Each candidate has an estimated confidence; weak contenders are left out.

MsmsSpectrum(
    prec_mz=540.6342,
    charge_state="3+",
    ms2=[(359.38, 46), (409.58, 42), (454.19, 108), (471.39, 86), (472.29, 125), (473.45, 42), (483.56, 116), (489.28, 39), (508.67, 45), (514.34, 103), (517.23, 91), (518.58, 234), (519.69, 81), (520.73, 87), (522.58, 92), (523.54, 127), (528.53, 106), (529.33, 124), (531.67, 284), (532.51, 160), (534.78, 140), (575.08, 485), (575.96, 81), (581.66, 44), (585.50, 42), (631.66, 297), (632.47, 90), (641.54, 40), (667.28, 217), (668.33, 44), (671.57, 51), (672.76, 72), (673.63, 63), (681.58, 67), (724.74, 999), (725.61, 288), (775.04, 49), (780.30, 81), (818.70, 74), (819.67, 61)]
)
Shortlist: {"ATDALLEEVRPHIR": 0.99}
Modified residues: none | Error: +1.0 ppm | Order taken from the database: D3-A4, E7-R14
Peak identities: b5-H2O or y7++ (454.19), b5 (472.29), b5 iso1 (473.45), y12+++ (483.56), y13+++ (517.23), y8++ (518.58), parent-H2O+++ (534.78), y9++ (575.08), b6 (585.50), y10++ (631.66), y11++ or b12++ (667.28), y12++ (724.74), y13++ (775.04)

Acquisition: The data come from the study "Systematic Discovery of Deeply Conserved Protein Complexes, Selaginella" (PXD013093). Organism: Selaginella moellendorffii. Sample details: run type: fraction series; material: green tissue; extract: native protein extract, size exclusion chromatography; fraction: SEC fraction 04. Digestion enzyme: trypsin. Analysis was carried out on Orbitrap Fusion Lumos. MS2 resolution: low (0.5 m/z tolerance).